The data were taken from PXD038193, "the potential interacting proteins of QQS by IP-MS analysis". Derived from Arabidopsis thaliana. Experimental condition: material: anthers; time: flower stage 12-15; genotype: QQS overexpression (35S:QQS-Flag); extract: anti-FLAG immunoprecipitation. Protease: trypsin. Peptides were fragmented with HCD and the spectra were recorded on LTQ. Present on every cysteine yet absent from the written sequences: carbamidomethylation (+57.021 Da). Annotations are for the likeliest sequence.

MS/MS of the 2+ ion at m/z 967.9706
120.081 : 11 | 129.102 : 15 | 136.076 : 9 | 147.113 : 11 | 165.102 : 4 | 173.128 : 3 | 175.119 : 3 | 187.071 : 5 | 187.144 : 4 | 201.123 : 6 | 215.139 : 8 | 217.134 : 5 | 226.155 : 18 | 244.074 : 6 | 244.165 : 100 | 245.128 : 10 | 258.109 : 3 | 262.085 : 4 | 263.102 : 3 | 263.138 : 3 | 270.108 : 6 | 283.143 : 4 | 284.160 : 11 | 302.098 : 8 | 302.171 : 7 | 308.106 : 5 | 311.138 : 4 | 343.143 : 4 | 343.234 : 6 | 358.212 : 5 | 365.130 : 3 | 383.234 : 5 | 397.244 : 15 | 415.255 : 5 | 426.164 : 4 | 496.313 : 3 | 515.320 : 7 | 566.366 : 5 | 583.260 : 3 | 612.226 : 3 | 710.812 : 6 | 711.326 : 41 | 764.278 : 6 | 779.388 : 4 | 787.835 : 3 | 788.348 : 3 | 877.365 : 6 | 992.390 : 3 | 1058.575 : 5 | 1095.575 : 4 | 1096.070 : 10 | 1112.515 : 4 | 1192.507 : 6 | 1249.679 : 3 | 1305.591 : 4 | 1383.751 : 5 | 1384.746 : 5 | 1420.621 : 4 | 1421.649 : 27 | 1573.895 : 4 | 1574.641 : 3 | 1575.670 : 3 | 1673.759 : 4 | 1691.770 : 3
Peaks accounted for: imm F at 120.081, y1-H2O at 129.102, y1 at 147.113, y2-H2O at 226.155, y2 at 244.165, b2 at 308.106, y3 at 343.234, b3 at 365.130, y5 at 515.320, b12++ at 710.812, b6 at 764.278, b7 at 877.365, b8 at 992.390, y10 at 1058.575, b10 at 1192.507, b11 at 1305.591, b12 at 1420.621, b15-H2O at 1673.759, b15 at 1691.770
Candidate: FCGFDHIDSLIDATVPK
Certainty: very strong
Molecular formula: C87H131N21O27S
Monoisotopic mass: 1933.9244 Da
Mass error: +1.2 ppm
Observed mass: 1933.927 Da
Order taken from the database: F1-C2, F4-H6, S9-L10, A13-T14